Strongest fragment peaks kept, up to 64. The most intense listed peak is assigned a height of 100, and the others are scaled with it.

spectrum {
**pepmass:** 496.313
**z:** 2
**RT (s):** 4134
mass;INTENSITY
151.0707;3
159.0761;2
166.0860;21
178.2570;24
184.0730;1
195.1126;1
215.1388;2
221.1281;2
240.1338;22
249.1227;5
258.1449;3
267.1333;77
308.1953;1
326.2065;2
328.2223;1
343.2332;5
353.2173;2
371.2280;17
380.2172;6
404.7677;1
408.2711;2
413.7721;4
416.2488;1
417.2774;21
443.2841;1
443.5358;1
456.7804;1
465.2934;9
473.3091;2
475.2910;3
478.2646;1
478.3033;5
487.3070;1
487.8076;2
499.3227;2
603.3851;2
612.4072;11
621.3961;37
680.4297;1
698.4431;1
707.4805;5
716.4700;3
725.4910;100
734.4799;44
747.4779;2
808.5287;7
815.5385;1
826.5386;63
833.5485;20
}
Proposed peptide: GTVLKIITF
Reliability: near certain, 99%
Formula: C48H82N10O12
Monoisotopic mass: 990.6114 Da
Share of listed intensity explained: 89%
Backbone bonds with an ion: 7 of 8
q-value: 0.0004
Neutral mass: 990.611 Da
Stretches of unproven order: G1-T2
Fragment matches: 166.0860 [y1], 267.1333 [y2], 380.2172 [y3], 621.3961 [y5], 734.4799 [y6], 833.5485 [y7], 417.2774 [y7^2+], 159.0761 [b2], 258.1449 [b3], 371.2280 [b4], 499.3227 [b5], 612.4072 [b6], 725.4910 [b7], 826.5386 [b8], 413.7721 [b8^2+], 249.1227 [y2-H2O], 475.2910 [y4-H2O], 603.3851 [y5-H2O], 716.4700 [y6-H2O], 815.5385 [y7-H2O], 408.2711 [y7-H2O^2+], 240.1338 [b3-H2O], 353.2173 [b4-H2O], 707.4805 [b7-H2O], 808.5287 [b8-H2O], 404.7677 [b8-H2O^2+], 343.2332 [a4], 487.3070 [precursor-H2O^2+], 215.1388 [int. IT], 328.2223 [int. IIT]

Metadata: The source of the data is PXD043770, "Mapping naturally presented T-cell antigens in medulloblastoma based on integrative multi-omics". The sample material stems from Homo sapiens. The sample: material: brain tumor tissue; clinical group: medulloblastoma; extract: HLA class I immunoprecipitation (W6/32). The peptides went into the measurement without being digested by a protease. Instrument: Orbitrap Fusion Lumos (fragmentation by CID).